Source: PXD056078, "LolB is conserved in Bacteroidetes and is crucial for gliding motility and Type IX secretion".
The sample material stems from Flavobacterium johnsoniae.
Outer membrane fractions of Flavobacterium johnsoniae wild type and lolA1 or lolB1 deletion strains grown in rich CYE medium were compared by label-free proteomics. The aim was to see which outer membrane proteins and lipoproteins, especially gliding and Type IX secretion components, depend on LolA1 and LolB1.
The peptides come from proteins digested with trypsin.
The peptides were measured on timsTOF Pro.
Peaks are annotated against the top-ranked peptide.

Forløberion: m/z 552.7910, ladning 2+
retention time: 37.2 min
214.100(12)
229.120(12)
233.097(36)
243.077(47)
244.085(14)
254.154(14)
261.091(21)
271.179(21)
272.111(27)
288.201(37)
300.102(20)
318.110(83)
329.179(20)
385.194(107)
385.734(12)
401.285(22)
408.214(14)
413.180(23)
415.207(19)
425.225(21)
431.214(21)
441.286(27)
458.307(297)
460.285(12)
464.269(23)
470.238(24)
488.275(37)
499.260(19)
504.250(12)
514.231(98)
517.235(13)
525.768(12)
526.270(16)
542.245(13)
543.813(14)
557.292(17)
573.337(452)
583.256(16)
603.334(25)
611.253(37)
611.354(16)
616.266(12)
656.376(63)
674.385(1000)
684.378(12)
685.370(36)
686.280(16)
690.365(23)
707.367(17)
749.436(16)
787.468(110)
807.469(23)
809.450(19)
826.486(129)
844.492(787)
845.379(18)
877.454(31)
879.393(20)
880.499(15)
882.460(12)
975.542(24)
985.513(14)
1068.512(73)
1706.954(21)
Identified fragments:
* 288.201 = y2
* 401.285 = y3
* 458.307 = y4
* 573.337 = y5
* 674.385 = y6
* 787.468 = y7
* 844.492 = y8
* 975.542 = y9
* 488.275 = y9++
* 261.091 = b2
* 318.110 = b3
* 271.179 = y2-NH3
* 441.286 = y4-NH3
* 656.376 = y6-H2O
* 329.179 = y6-NH3++
* 826.486 = y8-H2O
* 243.077 = b2-H2O
* 300.102 = b3-H2O
* 413.180 = b4-H2O
* 514.231 = b5-H2O
* 686.280 = b7-H2O
* 233.097 = a2
Candidate peptides:
#1 EMGLTDGLIR (prob. 99%)
Modifications: none | Monoisotopic mass: 1103.5645 Da | Observed mass: 1103.567 Da